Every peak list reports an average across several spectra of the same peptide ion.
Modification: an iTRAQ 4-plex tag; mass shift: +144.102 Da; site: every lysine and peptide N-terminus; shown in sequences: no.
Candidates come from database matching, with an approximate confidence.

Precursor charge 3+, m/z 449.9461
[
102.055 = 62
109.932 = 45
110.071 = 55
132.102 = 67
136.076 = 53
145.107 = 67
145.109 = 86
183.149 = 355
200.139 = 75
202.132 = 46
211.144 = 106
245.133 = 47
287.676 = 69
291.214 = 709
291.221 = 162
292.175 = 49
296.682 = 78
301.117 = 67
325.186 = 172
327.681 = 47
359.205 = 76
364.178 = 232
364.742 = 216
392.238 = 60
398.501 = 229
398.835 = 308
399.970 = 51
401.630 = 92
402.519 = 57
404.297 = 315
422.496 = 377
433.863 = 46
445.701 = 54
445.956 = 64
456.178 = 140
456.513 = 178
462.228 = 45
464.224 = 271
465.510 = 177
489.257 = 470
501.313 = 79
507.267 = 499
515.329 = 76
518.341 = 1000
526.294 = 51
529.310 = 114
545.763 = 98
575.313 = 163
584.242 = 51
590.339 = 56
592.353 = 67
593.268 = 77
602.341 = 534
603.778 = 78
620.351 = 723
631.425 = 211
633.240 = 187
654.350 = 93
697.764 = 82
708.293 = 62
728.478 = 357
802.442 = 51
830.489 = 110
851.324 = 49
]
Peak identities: y1 +K (291.214), y2 +I (404.297), y3 +N (518.341), y4 +I (631.425), y5 +P (728.478), y5++ (364.742), b1 +F (292.175), b3 +QS (507.267), b4 +I (620.351), b6 +PI (830.489), y3-NH3 (501.313), b3-H2O (489.257), b4-H2O (602.341), a2 (392.238), a4 (592.353), IP-CO internal (183.149), IP internal (211.144), PIN internal (325.186), tag ion (145.109)
Suggested sequence: FQSIPINIK (prob. 99%)
Theoretical neutral mass: 1346.8166 Da; Intensity explained: 57%; Order not shown by the fragments: Q2-S3

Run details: The sample was prepared from Plasmodium falciparum. For these spectra the fragmentation method was HCD.